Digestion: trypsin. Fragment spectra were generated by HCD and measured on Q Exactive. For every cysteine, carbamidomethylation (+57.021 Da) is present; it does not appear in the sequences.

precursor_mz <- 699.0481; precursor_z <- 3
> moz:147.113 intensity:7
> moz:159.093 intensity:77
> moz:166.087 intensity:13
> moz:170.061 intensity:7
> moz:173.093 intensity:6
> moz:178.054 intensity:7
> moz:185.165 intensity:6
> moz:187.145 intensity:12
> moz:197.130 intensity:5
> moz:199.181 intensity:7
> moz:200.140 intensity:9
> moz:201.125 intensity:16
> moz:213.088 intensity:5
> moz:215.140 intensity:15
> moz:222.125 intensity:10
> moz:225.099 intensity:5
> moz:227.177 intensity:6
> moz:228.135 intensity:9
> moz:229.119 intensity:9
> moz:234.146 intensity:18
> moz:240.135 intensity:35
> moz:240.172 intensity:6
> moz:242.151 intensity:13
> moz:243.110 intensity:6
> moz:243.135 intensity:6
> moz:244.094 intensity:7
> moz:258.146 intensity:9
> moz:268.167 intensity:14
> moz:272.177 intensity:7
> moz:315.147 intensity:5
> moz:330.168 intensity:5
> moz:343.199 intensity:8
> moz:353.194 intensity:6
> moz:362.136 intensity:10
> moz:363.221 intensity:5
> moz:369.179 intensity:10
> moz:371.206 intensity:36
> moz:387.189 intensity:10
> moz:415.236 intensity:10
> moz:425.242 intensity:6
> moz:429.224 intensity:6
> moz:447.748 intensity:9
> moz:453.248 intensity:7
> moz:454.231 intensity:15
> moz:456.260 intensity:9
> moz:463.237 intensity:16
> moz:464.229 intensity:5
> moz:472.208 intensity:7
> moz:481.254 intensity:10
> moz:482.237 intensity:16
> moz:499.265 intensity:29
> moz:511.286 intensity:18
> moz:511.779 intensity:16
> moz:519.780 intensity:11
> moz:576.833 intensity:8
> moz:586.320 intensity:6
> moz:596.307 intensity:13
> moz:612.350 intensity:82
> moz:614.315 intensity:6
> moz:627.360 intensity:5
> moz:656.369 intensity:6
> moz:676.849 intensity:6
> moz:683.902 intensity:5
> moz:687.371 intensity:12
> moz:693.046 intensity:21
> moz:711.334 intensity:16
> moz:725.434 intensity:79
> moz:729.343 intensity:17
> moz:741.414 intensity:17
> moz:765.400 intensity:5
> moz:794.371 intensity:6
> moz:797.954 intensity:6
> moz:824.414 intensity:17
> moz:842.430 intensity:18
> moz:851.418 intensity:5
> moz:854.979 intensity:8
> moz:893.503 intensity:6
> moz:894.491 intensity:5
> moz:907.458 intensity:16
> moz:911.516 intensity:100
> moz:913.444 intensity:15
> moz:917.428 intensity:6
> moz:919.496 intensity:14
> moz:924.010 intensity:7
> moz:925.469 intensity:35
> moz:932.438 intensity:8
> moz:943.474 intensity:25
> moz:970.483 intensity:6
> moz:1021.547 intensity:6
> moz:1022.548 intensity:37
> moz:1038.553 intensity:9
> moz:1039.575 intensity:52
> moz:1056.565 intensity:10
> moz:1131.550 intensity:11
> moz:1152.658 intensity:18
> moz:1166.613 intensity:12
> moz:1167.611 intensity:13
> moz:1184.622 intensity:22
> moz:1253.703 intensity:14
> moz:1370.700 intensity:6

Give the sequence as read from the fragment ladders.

Precursor (3+) at m/z 699.0481: neutral mass 2094.122 Da.

y ladder from the C-terminus, baseline water + proton = 19.018:
y1 147.113: +128.095 = K
y2 234.146: +87.033 = S
y3 371.206: +137.060 = H
y4 499.265: +128.059 = Q
y5 612.350: +113.085 = L/I
y6 725.434: +113.084 = L/I
y7 911.516: +186.082 = W
y8 1039.575: +128.059 = Q
y9 1152.658: +113.083 = L/I
y10 1253.703: +101.045 = T
What remains between the final y ion and the whole peptide (MH+)? 841.43 = a gap of unknown composition

Reading from the N-terminal end, the b series starts at a proton (1.007):
b2 258.146: +257.139 = a mass that would fit E + K, or R + T
b3 387.189: +129.043 = E
b5 614.315: +227.126 = a mass that would fit A + R, or L/I + N, or Q + V
b6 729.343: +115.028 = D
b7 842.430: +113.087 = L/I
b8 943.474: +101.044 = T
b9 1056.565: +113.091 = L/I
b10 1184.622: +128.057 = Q
b11 1370.700: +186.078 = W

The steps fix (257.139 Da)E(227.126 Da)DLTLQWLLQHSK, where a mass stands for residues that they leave open. Each L may be isoleucine.

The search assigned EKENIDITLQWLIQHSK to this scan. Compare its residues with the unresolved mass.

The gap of 257.139 is EK, calculated 257.138.
The gap of 227.126 is NI, calculated 227.127.
Total: 2094.111 Da calculated, 2094.122 Da from the precursor.

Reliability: 99%
Peak annotations:
- 147.113: y1+
- 159.093: immonium W
- 187.145: internal IT-CO
- 197.130: internal IT-H2O
- 199.181: internal LI-CO
- 200.140: internal NI-CO
- 201.125: internal ID-CO
- 215.140: internal IT
- 225.099: internal HS
- 227.177: internal LI
- 228.135: internal NI
- 229.119: internal ID
- 234.146: y2+
- 240.135: b2-H2O+
- 242.151: internal LQ
- 244.094: internal EN
- 258.146: b2+
- 315.147: internal QW
- 330.168: internal DIT
- 343.199: internal TLQ
- 353.194: y3-H2O+
- 363.221: y6++
- 369.179: b3-H2O+
- 371.206: y3+
- 387.189: b3+
- 447.748: y7-NH3++
- 456.260: y7++
- 463.237: b8-H2O++
- 472.208: internal ENID
- 481.254: y4-H2O+
- 482.237: y4-NH3+
- 499.265: y4+
- 511.286: y8-H2O++
- 511.779: y8-NH3++
- 519.780: b9-H2O++
- 576.833: y9++
- 586.320: a5+
- 596.307: b5-H2O+
- 612.350: y5+
- 614.315: b5+
- 627.360: y10++
- 676.849: b11-H2O++
- 683.902: y11++
- 693.046: precursor-H2O+++
- 711.334: b6-H2O+
- 725.434: y6+
- 729.343: b6+
- 741.414: y12++
- 797.954: y13++
- 824.414: b7-H2O+
- 842.430: b7+
- 854.979: y14++
- 893.503: y7-H2O+
- 894.491: y7-NH3+
- 911.516: y7+
- 919.496: y15++
- 925.469: b8-H2O+
- 943.474: b8+
- 1022.548: y8-NH3+
- 1038.553: b9-H2O+
- 1039.575: y8+
- 1056.565: b9+
- 1152.658: y9+
- 1166.613: b10-H2O+
- 1167.611: b10-H2O+ 13C
- 1184.622: b10+
- 1253.703: y10+
- 1370.700: b11+